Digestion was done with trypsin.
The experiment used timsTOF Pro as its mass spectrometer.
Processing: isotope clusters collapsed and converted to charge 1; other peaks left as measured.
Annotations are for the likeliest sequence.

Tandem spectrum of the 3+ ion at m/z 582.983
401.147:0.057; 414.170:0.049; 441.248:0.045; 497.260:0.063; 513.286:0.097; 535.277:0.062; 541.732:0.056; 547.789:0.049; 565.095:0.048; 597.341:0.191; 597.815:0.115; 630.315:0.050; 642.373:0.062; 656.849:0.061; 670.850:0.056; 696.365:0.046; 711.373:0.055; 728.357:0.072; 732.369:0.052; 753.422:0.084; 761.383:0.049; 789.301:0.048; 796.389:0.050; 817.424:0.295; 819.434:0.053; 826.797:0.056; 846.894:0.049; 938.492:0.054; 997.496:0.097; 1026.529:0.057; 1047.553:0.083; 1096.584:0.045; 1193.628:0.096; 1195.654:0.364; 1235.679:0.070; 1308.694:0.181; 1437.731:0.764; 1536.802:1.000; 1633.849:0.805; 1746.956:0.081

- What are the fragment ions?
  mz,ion
441.248,y3+ +FFK
728.357,y6+ +SEA
938.492,y8+ +PL
597.341,y10++ +VR
1308.694,y11+ +D
1437.731,y12+ +E
1536.802,y13+ +V
1633.849,y14+ +P
817.424,y14++
696.365,int. PVEDVR

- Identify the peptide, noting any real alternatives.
  LPVEDVRPLSEAFFK - 0.99

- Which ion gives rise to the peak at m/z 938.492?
  m/z 938.492 corresponds to y8+, i.e. the last 8 residues (PLSEAFFK), charge 1+.

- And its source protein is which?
  ATP-binding cassette sub-family A member 9 (Abca9, Q8K449), residues 1555 to 1569.

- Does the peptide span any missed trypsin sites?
  None.

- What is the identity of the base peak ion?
  m/z 1536.802 is identified as y13+, representing the last 13 residues (VEDVRPLSEAFFK), charge 1+.